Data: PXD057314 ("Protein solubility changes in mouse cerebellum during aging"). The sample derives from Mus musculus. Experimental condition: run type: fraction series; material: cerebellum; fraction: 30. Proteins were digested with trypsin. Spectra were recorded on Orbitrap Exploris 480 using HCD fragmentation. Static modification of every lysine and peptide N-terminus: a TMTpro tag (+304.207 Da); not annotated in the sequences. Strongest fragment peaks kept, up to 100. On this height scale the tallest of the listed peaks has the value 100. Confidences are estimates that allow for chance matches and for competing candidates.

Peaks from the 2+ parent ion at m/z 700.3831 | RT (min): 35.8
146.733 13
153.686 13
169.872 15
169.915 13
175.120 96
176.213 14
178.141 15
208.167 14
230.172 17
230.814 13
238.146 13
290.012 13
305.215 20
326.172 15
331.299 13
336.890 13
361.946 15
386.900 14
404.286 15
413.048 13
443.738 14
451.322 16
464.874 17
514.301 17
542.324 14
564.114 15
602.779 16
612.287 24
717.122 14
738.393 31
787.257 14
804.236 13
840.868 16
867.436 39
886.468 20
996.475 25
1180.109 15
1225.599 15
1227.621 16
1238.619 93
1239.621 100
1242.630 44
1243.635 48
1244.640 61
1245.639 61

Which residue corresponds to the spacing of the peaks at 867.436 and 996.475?
Subtraction gives 129.039, which matches the residue mass of glutamate (E) (129.043).

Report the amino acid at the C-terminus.
Residue: arginine (R).

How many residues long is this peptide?
Peptide length = 9 residues.

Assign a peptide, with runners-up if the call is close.
1) VEEHSPLER [0.98]

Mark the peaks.
y1 = 175.120; y4 = 514.301; y6 = 738.393; y7 = 867.436; y8 = 996.475; b1 = 404.286; b5 = 886.468; b5(2+) = 443.738; tag ion = 305.215

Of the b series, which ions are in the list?
b1 and b5.